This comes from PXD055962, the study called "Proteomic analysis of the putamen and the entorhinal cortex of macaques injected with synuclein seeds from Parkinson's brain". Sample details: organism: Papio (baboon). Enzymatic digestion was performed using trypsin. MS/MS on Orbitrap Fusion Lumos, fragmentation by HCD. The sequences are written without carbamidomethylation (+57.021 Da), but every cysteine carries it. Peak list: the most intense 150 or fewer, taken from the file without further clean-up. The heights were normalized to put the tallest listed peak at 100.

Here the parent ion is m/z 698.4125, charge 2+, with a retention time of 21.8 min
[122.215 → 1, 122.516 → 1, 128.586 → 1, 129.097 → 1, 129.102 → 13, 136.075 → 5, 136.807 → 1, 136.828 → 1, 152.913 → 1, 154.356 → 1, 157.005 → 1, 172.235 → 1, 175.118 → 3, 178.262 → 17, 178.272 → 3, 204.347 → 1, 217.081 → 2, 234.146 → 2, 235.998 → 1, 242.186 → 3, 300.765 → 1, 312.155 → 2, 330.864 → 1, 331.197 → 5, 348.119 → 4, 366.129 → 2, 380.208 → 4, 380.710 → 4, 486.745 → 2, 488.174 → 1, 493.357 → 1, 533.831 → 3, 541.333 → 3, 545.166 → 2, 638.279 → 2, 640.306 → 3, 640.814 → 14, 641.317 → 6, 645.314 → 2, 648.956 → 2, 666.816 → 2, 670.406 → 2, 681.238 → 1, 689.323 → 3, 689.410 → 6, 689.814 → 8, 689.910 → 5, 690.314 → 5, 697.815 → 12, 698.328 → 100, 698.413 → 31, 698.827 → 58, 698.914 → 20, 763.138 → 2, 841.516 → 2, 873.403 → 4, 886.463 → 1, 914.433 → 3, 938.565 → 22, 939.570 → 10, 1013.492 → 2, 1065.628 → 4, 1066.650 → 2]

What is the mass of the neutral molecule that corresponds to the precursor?
Applying (m/z − 1.00728) × 2 yields 1394.810 Da.

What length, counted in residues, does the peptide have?
Residue count: 13.

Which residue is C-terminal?
Lysine (K)

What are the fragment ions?
y1-H2O = 129.10; b2 = 217.08; y2 = 234.15; b3-H2O = 312.16; y3 = 331.20; y10++ = 533.83; y5 = 541.33; precursor-H2O++ = 689.41; precursor-H2O++ iso1 = 689.91; precursor++ = 698.41; precursor++ iso1 = 698.91; y8 = 841.52; y9 = 938.57; y9 iso1 = 939.57; b10 = 1065.63; y10 = 1066.65

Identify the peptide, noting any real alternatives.
ESLKPATKPLPSK
P(correct): 0.99
Competing matches: none

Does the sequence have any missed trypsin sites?
The peptide contains none.

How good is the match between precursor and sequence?
Taking 698.4139 as the calculated m/z, the error equals -2.1 ppm.